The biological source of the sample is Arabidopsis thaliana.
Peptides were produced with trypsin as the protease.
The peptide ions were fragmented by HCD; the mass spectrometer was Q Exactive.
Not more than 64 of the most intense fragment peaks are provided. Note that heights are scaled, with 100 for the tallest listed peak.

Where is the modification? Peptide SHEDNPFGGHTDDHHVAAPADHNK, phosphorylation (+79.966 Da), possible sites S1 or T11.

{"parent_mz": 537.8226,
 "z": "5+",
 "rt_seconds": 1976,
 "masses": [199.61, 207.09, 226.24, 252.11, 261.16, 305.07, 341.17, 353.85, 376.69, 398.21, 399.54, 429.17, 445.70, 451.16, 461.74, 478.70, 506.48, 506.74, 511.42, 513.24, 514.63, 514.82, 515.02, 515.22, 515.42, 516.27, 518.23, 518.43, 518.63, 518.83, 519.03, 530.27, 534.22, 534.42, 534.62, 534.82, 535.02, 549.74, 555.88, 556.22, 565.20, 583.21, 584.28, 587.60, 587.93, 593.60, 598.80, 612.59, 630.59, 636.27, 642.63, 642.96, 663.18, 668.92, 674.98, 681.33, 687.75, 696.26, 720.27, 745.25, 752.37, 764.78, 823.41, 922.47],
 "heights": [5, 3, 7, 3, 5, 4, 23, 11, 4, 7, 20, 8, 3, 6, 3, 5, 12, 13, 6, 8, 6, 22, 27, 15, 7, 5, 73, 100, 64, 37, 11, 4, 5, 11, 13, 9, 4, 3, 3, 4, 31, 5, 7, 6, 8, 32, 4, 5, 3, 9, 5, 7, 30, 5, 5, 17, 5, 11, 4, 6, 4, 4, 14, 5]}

Assigned site S1: S(ph)HEDNPFGGHTDDHHVAAPADHNK. The ion evidence from y17³⁺ at 593.60, y18³⁺ at 642.63 and b5 at 663.18 matches a modified S1 and not a modification on T11.

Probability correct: 0.99
Peak identities:
199.61 → y3²⁺
207.09 → b2-H3PO4
252.11 → int(HN)
261.16 → y2
305.07 → b2
341.17 → y6²⁺
353.85 → y10³⁺
376.69 → y7²⁺
398.21 → y3
399.54 → y11³⁺
451.16 → b4-H3PO4
461.74 → y9²⁺
513.24 → y4
518.23 → prec-H3PO4⁵⁺
518.43 → prec-H3PO4⁵⁺ M+1
518.63 → prec-H3PO4⁵⁺ M+2
518.83 → prec-H3PO4⁵⁺ M+3
530.27 → y10²⁺
534.22 → prec-H2O⁵⁺
534.42 → prec-NH3⁵⁺
534.62 → prec-NH3⁵⁺ M+1
534.82 → prec-NH3⁵⁺ M+2
535.02 → prec-NH3⁵⁺ M+3
565.20 → b5-H3PO4
584.28 → y5
593.60 → y17³⁺
598.80 → y11²⁺
642.63 → y18³⁺
642.96 → y18³⁺ M+1
663.18 → b5
668.92 → b18³⁺
674.98 → y19³⁺
681.33 → y6
696.26 → b13-H3PO4²⁺
745.25 → b13²⁺
752.37 → y7
823.41 → y8
922.47 → y9